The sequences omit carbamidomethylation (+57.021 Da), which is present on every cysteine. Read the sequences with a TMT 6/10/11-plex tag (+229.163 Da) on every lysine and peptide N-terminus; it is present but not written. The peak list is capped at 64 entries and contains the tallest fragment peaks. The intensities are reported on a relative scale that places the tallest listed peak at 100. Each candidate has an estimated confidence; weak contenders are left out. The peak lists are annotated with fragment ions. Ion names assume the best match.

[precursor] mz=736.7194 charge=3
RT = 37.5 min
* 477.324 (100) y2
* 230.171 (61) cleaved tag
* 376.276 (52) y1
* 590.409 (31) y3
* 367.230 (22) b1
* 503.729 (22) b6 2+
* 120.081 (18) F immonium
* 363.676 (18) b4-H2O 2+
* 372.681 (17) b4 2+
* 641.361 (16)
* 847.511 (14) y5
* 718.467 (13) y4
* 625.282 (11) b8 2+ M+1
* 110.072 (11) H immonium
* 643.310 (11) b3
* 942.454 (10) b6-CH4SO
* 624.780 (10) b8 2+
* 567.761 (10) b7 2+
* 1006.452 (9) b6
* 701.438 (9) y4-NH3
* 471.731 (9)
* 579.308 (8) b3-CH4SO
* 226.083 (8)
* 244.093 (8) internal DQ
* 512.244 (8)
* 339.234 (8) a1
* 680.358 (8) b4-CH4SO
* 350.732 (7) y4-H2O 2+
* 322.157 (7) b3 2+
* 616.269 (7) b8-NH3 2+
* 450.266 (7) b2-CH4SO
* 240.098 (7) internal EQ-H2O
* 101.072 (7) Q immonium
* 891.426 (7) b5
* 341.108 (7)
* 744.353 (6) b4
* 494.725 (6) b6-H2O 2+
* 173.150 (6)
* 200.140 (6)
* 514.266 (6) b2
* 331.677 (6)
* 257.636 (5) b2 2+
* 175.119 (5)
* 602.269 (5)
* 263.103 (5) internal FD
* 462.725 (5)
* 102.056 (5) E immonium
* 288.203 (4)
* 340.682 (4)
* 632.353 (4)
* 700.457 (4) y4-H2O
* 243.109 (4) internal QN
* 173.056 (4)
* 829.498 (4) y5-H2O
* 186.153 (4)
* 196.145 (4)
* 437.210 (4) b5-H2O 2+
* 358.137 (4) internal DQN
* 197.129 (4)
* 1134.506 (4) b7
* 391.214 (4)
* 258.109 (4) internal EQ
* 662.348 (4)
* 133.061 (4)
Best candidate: HM[+15.9949]ETFDQNIEQITK
Posterior probability: 99%
Could also be: none in contention
Mods: oxidation on M2
Calculated monoisotopic mass: 2207.1298 Da
Explained intensity: 83%
Neutral mass: 2207.136 Da
Order not fixed by the main ion series: none

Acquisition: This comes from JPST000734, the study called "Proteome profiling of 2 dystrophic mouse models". Origin (species): Mus musculus. Peptides were produced with trypsin as the protease. Spectra were recorded on Q Exactive using HCD fragmentation.